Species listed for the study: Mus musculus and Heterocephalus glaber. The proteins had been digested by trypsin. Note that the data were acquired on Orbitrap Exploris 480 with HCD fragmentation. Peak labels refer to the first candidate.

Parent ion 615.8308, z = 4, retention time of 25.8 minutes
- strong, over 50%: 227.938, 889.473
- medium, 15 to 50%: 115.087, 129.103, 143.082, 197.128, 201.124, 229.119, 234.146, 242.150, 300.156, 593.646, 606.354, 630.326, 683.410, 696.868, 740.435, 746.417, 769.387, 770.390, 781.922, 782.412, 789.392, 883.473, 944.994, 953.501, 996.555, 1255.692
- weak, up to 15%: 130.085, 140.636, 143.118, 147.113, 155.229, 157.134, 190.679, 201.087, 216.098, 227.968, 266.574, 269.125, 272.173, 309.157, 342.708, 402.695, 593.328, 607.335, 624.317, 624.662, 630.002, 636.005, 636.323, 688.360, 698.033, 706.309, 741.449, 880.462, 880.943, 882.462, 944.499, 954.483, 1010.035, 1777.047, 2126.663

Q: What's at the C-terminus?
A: K, that is, lysine.

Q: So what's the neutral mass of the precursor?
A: 2459.294 Da = 4 × (m/z − 1.00728).

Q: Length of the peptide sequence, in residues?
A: 23 residues long.

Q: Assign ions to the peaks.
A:
889.473,y16^2+
740.435,y6
630.326,b13-17^2+
953.501,y17^2+
944.994,y17-17^2+
696.868,y12^2+
129.103,y1-18
143.082,b2
770.390,b8
115.087,a2
996.555,y8
746.417,y13^2+
300.156,internal AVE
201.124,internal VE-28
229.119,internal VE
1255.692,y11
781.922,y14^2+
242.150,b3
147.113,y1
880.462,b9-18
880.943,y16-17^2+
636.005,y17^3+
216.098,internal QS
688.360,y12-17^2+
1010.035,y18^2+
944.499,y17-18^2+
201.087,internal EA
130.085,y1-17

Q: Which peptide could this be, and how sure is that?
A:
#1 AAVEALQSQAVHATSQQPPRKDK - 0.99

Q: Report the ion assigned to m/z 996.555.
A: m/z 996.555 represents y8, namely the last 8 residues (QQPPRKDK), charge 1+.